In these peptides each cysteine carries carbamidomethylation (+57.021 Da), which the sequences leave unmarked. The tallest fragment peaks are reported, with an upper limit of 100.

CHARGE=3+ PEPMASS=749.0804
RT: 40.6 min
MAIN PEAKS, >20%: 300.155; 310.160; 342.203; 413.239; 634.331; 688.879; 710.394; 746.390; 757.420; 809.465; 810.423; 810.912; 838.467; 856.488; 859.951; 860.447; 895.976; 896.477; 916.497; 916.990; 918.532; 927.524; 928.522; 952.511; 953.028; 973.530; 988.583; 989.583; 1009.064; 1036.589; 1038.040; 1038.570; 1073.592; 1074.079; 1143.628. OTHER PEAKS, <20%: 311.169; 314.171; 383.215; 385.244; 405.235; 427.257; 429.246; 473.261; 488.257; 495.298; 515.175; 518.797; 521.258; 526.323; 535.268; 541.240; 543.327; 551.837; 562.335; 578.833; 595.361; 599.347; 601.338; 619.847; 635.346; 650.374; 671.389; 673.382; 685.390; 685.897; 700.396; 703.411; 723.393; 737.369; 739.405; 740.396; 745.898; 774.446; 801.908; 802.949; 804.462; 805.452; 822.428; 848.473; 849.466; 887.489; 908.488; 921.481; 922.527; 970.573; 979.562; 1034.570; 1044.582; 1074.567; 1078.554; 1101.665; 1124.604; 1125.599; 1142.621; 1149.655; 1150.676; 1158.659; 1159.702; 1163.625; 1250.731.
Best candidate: VELIDAK(bio)TIGGLVDVLHAR
How sure: probable, 90%
Other candidates: none in contention
Modified residues: biotinylation on K7
Monoisotopic mass: 2244.2300 Da
Explained intensity: 21%
Cleavages seen: 14 of 18
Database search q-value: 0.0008
Protein match: Acyl carier protein (ACP) (taB, Q9XB07)
Protein positions: 60-78
Species: Myxococcus xanthus
Stretches of unproven order: G11-L12, V15-L16, H17-R19
Fragment ions:
342.203,b3
383.215,y3
405.235,y7(2+)
518.797,y10(2+)
595.361,y5
710.394,y6
802.949,y13(2+)
809.465,y7
838.467,y14(2+)
895.976,y15(2+)
896.477,y15(2+) iso1
952.511,y16(2+)
979.562,y9
1009.064,y17(2+)
1036.589,y10
1073.592,y18(2+)
1078.554,b8-H2O
1149.655,y11
1250.731,y12

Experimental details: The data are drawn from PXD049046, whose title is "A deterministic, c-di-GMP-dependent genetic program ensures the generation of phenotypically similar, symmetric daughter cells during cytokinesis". Derived from Myxococcus xanthus. Sample conditions: material: cells; treatment: biotin 100 µM and cephalexin 35 µg/ml; time: 4 h; medium: 1% CTT liquid medium; extract: streptavidin enrichment of biotinylated proteins, on-bead tryptic digest. Digestion: trypsin. Mass spectrometer Orbitrap Exploris 480, fragmentation HCD.